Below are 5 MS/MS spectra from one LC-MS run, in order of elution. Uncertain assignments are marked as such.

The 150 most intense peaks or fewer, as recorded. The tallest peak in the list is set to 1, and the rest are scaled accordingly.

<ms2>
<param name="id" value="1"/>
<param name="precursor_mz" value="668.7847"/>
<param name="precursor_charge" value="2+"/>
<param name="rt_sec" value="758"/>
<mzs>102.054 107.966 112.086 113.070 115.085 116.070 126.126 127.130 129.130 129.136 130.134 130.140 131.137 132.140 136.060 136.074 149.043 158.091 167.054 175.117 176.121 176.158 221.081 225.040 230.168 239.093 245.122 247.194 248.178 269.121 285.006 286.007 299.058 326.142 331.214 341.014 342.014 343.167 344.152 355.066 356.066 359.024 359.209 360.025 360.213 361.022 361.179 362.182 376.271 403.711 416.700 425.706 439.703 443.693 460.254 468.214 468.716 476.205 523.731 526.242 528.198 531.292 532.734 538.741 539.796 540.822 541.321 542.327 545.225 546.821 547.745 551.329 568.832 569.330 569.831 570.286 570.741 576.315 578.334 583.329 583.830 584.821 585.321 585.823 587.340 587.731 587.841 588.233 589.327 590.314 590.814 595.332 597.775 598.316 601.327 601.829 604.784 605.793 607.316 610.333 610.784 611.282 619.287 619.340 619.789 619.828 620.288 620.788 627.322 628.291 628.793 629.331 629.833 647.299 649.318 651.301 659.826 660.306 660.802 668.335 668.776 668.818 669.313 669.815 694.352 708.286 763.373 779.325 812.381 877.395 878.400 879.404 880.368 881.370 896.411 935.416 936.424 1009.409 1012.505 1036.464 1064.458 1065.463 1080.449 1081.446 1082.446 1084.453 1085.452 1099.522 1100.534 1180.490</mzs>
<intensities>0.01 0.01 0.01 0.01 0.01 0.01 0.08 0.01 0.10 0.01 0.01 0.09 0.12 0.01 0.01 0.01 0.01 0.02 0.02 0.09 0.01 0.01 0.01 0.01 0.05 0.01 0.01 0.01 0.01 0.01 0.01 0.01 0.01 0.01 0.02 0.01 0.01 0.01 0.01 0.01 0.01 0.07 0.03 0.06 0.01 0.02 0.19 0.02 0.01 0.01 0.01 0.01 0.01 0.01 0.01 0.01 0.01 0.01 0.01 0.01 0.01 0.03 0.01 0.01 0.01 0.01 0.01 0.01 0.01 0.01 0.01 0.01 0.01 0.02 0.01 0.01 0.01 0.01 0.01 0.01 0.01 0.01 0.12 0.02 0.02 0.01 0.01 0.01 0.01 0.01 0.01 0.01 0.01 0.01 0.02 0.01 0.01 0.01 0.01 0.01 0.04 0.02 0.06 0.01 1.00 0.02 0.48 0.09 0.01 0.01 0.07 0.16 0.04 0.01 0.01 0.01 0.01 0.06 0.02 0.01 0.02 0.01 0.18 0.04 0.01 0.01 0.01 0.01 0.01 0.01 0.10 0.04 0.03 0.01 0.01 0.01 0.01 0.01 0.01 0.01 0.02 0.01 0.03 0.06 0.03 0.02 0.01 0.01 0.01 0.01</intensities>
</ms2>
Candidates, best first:
#1 [+229.1629]-ETAYS[+79.9663]DGER	99%
Formula: C49[13C]4H83N13[15N]O24P; Monoisotopic mass: 1335.5547 Da; Explained intensity: 60%; Organism: Clostridium acetobutylicum; Measured neutral mass: 1335.555 Da
Fragment assignments: E immonium (102.054) | R-NH3 immonium (112.086) | tag reporter (126.126) | tag reporter (127.130) | tag reporter (129.130) | tag reporter (129.136) | tag reporter (130.134) | tag reporter (130.140) | tag reporter (131.137) | tag reporter 13C (132.140) | Y immonium (136.074) | y1-NH3 (158.091) | y1 (175.117) | y1 13C (176.121) | tag ion (230.168) | a1 (331.214) | y3-H2O (343.167) | y3-NH3 (344.152) | b1 (359.209) | b1 13C (360.213) | y3 (361.179) | y3 13C (362.182) | b2 (460.254) | y4 (476.205) | b3 (531.292) | y5-H3PO4 (545.225) | prec-H3PO4++ (619.789) | prec-H3PO4++ 13C (620.288) | prec-H3PO4++ 13C2 (620.788) | prec++ (668.776) | b4 (694.352) | y6-H3PO4 (708.286) | b5-H3PO4 (763.373) | y7-H3PO4 (779.325) | b6-H3PO4 (878.400) | b6-H3PO4 13C (879.404) | y8-H3PO4 (880.368) | y8-H3PO4 13C (881.370) | b7-H3PO4 (935.416) | b7-H3PO4 13C (936.424) | b8-H3PO4 (1064.458) | b8-H3PO4 13C (1065.463)

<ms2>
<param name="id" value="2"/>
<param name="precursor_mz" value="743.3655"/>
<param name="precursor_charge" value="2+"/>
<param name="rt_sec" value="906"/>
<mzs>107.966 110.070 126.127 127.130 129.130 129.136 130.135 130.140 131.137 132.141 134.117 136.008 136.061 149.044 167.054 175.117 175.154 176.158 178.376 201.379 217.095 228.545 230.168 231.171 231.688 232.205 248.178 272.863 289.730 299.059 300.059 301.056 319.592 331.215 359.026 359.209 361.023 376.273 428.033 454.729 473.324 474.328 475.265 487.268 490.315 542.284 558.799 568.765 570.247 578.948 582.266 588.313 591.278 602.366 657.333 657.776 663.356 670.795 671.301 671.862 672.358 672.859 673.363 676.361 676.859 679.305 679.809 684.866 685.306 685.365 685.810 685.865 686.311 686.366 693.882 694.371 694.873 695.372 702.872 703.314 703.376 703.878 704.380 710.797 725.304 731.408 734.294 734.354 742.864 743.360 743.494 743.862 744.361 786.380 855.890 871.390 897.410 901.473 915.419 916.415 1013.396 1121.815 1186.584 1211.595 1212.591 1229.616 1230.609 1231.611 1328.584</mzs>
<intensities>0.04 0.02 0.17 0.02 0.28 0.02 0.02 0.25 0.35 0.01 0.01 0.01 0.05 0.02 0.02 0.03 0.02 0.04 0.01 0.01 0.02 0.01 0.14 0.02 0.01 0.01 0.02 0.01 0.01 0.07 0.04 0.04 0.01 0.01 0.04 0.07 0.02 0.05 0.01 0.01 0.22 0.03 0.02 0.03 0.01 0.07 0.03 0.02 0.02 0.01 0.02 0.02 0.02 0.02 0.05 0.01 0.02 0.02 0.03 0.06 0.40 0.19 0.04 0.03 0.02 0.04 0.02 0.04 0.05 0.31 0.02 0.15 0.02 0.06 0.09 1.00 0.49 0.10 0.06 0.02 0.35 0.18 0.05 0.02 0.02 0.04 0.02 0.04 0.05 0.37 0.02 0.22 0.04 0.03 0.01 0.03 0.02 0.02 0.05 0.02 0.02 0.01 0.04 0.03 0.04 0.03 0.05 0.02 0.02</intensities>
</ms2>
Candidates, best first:
#1 [+229.1629]-EQTS[+79.9663]EEPK[+229.1629]	95%
Formula: C54[13C]8H103N12[15N]2O25P; Monoisotopic mass: 1484.7166 Da; Explained intensity: 54%; Organism: Clostridium acetobutylicum; Measured neutral mass: 1484.716 Da
Fragment assignments: tag reporter (126.127) | tag reporter (127.130) | tag reporter (129.130) | tag reporter (129.136) | tag reporter (130.135) | tag reporter (130.140) | tag reporter (131.137) | tag reporter 13C (132.141) | tag ion (230.168) | tag ion 13C (231.171) | a1 (331.215) | b1 (359.209) | y1 (376.273) | y2 (473.324) | y2 13C (474.328) | b2 (487.268) | b3 (588.313) | y3 (602.366) | b4-H3PO4 (657.333) | prec-H3PO4++ (694.371) | prec-H3PO4++ 13C (694.873) | prec-H3PO4++ 13C2 (695.372) | y4 (731.408) | prec-H2O++ (734.354) | prec++ (743.360) | prec++ 13C (743.862) | prec++ 13C2 (744.361) | b5-H3PO4 (786.380) | y6-H3PO4 (901.473) | b6-H3PO4 (915.419) | b6-H3PO4 13C (916.415) | b6 (1013.396)

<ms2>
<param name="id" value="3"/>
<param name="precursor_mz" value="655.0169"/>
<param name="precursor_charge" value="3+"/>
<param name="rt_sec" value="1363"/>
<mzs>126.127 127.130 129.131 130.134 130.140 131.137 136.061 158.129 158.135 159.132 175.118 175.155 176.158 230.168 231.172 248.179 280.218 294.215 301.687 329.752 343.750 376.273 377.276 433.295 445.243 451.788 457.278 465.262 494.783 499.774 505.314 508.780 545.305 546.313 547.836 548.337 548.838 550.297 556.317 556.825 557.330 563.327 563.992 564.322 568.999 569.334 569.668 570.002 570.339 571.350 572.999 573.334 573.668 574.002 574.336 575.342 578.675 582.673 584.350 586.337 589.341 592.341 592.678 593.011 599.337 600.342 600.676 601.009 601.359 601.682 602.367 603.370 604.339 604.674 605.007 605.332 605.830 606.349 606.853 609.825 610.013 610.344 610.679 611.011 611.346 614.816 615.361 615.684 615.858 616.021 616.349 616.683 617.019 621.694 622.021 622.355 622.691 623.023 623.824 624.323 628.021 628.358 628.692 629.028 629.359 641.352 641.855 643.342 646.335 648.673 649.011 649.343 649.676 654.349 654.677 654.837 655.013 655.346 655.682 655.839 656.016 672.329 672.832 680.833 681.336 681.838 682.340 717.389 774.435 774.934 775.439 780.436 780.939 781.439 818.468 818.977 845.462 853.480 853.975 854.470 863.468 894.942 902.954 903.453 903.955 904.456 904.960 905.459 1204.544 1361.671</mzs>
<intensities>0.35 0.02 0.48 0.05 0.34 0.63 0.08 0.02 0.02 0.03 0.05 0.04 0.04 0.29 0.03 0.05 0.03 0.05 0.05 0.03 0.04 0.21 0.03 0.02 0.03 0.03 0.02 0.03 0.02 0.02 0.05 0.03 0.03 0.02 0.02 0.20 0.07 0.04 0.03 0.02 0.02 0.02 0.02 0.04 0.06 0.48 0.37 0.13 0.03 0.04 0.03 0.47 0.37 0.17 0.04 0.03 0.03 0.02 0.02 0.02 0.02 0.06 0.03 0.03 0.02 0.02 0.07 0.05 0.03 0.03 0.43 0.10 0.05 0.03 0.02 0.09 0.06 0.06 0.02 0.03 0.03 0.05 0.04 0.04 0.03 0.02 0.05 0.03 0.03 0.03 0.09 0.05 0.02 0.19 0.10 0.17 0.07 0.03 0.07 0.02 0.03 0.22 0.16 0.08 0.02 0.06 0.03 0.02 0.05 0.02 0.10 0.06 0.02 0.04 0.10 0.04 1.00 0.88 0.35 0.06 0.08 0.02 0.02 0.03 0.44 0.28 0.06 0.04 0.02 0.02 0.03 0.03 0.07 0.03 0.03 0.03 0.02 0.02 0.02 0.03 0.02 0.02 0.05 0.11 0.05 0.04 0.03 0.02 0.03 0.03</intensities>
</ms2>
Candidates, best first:
#1 [+229.1629]-K[+229.1629]VY[+79.9663]STEDPEK[+229.1629]	99%
Formula: C76[13C]12H143N15[15N]3O29P; Monoisotopic mass: 1962.0320 Da; Explained intensity: 52%; Organism: Clostridium acetobutylicum; Measured neutral mass: 1962.029 Da
Fragment assignments: tag reporter (126.127) | tag reporter (127.130) | tag reporter (129.131) | tag reporter (130.134) | tag reporter (130.140) | tag reporter (131.137) | tag ion (230.168) | tag ion 13C (231.172) | b1++ (294.215) | y3++ (301.687) | b2++ (343.750) | y1 (376.273) | y1 13C (377.276) | b3++ (465.262) | b4-H2O++ (499.774) | y2 (505.314) | b4++ (508.780) | b5-H2O++ (550.297) | y3 (602.367) | y3 13C (603.370) | b6-H2O++ (614.816) | prec-H3PO4+++ (622.355) | prec-H3PO4+++ 13C (622.691) | prec-H3PO4+++ 13C2 (623.023) | b6++ (623.824) | b6++ 13C (624.323) | prec-H2O+++ (649.011) | prec-H2O+++ 13C (649.343) | prec-H2O+++ 13C2 (649.676) | prec+++ (655.013) | prec+++ 13C (655.346) | prec+++ 13C2 (655.682) | prec+++ 13C3 (656.016) | b7-H2O++ (672.329) | b7-H2O++ 13C (672.832) | b7++ (681.336) | b7++ 13C (681.838) | b7++ 13C2 (682.340) | y4 (717.389) | b7 (1361.671)

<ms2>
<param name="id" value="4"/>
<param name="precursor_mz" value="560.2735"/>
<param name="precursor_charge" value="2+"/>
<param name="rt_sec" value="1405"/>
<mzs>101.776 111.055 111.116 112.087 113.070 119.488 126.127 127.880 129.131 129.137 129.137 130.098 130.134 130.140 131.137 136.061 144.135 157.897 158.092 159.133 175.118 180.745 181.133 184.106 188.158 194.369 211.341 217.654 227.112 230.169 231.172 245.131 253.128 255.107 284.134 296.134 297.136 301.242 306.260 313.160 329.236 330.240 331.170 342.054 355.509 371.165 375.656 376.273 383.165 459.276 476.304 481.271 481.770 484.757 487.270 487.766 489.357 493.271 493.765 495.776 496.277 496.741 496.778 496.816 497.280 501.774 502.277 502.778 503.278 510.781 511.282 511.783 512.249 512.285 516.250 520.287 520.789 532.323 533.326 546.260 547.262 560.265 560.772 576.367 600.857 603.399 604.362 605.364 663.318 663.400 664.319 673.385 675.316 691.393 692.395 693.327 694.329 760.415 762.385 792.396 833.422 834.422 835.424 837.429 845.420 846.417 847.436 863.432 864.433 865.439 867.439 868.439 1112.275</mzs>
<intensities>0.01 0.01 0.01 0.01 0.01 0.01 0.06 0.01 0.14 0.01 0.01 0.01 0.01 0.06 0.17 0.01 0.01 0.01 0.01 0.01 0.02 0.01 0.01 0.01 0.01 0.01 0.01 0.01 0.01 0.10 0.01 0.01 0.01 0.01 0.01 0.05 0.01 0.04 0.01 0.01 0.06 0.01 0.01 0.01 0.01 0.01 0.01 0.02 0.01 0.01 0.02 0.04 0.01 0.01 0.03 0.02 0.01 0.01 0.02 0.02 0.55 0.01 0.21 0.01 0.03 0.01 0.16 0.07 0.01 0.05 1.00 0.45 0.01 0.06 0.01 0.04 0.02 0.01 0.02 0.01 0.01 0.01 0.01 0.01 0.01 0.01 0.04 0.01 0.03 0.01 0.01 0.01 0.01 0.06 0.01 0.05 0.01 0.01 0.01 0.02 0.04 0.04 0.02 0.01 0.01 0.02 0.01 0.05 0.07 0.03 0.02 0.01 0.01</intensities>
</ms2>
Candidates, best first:
#1 [+229.1629]-VFGASSS[+79.9663]R	50%
#2 [+229.1629]-VFGASS[+79.9663]SR	45%
#3 [+229.1629]-VFGAS[+79.9663]SSR	5%
Organism: Clostridium acetobutylicum; Measured neutral mass: 1118.532 Da
Fragment assignments (best match): R-NH3 immonium (112.087) | tag reporter (126.127) | tag reporter (129.131) | tag reporter (129.137) | tag reporter (129.137) | tag reporter (130.134) | tag reporter (130.140) | tag reporter (131.137) | y1-NH3 (158.092) | y1 (175.118) | tag ion (230.169) | tag ion 13C (231.172) | a1 (301.242) | b1 (329.236) | b1 13C (330.240) | y3-H3PO4 (331.170) | b2 (476.304) | prec-H3PO4++ (511.282) | prec-H3PO4++ 13C (511.783) | prec-H3PO4++ 13C2 (512.285) | b3 (533.326) | y6-H3PO4 (546.260) | y6-H3PO4 13C (547.262) | a4 (576.367) | b4 (604.362) | b4 13C (605.364) | a5 (663.400) | b5-H2O (673.385) | b5 (691.393) | b5 13C (692.395) | y7-H3PO4 (693.327) | y7-H3PO4 13C (694.329) | b6-H2O (760.415)

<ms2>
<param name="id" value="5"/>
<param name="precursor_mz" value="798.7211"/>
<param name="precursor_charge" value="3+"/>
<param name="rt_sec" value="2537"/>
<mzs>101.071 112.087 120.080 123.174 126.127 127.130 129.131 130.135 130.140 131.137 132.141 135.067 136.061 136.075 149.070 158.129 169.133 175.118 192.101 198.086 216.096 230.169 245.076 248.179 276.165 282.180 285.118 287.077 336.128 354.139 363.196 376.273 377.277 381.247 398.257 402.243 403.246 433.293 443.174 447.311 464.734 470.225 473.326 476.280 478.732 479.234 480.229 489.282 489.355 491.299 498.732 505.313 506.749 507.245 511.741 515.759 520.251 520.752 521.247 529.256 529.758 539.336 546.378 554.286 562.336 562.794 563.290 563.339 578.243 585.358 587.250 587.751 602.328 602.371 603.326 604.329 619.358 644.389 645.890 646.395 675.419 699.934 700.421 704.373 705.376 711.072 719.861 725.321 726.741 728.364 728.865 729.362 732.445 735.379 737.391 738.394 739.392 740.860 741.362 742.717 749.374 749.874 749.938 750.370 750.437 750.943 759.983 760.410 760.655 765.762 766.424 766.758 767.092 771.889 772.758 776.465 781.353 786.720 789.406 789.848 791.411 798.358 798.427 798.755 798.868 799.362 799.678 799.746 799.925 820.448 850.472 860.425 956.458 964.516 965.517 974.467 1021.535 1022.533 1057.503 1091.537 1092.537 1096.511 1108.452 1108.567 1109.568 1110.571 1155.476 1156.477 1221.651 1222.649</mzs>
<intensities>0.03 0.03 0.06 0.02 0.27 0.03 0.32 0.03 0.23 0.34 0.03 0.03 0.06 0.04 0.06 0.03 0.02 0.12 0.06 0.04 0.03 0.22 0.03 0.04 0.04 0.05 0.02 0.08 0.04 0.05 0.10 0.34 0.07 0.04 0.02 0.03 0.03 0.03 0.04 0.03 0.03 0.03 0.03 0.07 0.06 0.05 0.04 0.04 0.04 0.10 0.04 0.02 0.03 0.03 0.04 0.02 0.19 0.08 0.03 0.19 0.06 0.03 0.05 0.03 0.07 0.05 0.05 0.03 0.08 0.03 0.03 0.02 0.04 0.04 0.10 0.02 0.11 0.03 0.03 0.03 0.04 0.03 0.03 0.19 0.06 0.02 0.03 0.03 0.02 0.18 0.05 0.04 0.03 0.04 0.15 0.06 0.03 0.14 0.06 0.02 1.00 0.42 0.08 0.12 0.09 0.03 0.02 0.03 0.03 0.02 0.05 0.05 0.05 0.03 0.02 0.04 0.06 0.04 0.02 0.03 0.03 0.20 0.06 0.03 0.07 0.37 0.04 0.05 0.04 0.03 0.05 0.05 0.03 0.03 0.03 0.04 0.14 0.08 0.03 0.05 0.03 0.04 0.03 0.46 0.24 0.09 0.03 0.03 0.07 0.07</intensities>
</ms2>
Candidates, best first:
#1 [+229.1629]-TASNTSS[+79.9663]NTISGNINFLSTR	85%
#2 [+229.1629]-TASNTS[+79.9663]SNTISGNINFLSTR	10%
Formula: C93[13C]4H162N28[15N]O39P; Monoisotopic mass: 2393.1427 Da; Explained intensity: 36%; Organism: Clostridium acetobutylicum; Measured neutral mass: 2393.141 Da
Fragment assignments (best match): R-NH3 immonium (112.087) | F immonium (120.080) | tag reporter (126.127) | tag reporter (127.130) | tag reporter (129.131) | tag reporter (130.135) | tag reporter (130.140) | tag reporter (131.137) | tag reporter 13C (132.141) | y1 (175.118) | tag ion (230.169) | y2 (276.165) | y3 (363.196) | y4 (476.280) | b3 (489.282) | y11-H2O++ (602.328) | b4 (603.326) | b4 13C (604.329) | b5 (704.373) | b5 13C (705.376) | y6 (737.391) | y6 13C (738.394) | y6 13C2 (739.392) | b6 (791.411) | y7 (850.472) | b7-H3PO4 (860.425) | y8 (964.516) | y8 13C (965.517) | b8-H3PO4 (974.467) | y9 (1021.535) | y9 13C (1022.533) | y10-NH3 (1091.537) | y10-NH3 13C (1092.537) | y10 (1108.567) | y10 13C (1109.568) | y10 13C2 (1110.571) | b9-H2O (1155.476) | b9-H2O 13C (1156.477) | y11 (1221.651) | y11 13C (1222.649)

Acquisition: Species: Clostridium acetobutylicum. Conditions of this sample: medium: P2 fermentation medium. Proteolysis was carried out with trypsin. Mass spectrometer Q Exactive, fragmentation HCD.